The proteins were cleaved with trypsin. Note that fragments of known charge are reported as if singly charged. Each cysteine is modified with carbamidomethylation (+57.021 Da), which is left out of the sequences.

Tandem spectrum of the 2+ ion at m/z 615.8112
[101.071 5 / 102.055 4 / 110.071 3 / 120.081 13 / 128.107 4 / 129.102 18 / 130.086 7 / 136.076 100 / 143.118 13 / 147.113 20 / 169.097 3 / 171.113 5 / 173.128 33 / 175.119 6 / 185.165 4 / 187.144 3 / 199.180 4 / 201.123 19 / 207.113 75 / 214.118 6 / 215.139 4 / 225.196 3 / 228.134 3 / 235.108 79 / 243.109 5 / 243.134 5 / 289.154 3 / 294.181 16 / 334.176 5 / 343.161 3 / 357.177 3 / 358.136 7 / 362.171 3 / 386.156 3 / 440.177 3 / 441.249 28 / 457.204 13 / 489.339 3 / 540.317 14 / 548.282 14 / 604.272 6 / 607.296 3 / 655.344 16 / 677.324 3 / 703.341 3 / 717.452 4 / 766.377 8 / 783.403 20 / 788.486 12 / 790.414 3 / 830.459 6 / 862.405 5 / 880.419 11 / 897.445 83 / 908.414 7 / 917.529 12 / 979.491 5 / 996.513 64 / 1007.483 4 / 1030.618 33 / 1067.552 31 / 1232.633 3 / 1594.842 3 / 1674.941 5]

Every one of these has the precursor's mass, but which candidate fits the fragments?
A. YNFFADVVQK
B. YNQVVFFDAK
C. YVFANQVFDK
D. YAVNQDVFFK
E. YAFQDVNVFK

Selected: D, YAVNQDVFFK. Number of matched b and y ions: 2 for A, 2 for B, 2 for C, 11 for D and 5 for E.

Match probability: 99%
Marked peaks: 101.071 imm. Q, 120.081 imm. F, 129.102 y1-H2O, 130.086 y1-NH3, 136.076 imm. Y, 143.118 internal AV-CO, 147.113 y1, 171.113 internal AV, 207.113 a2, 214.118 internal VN, 235.108 b2, 243.109 internal NQ, 294.181 y2, 334.176 b3, 343.161 internal QDV, 358.136 internal NQD, 362.171 internal DVF, 441.249 y3, 457.204 internal VNQD, 540.317 y4, 607.296 precursor-NH3++, 655.344 y5, 766.377 y6-NH3, 783.403 y6, 880.419 y7-NH3, 897.445 y7, 979.491 y8-NH3, 996.513 y8, 1067.552 y9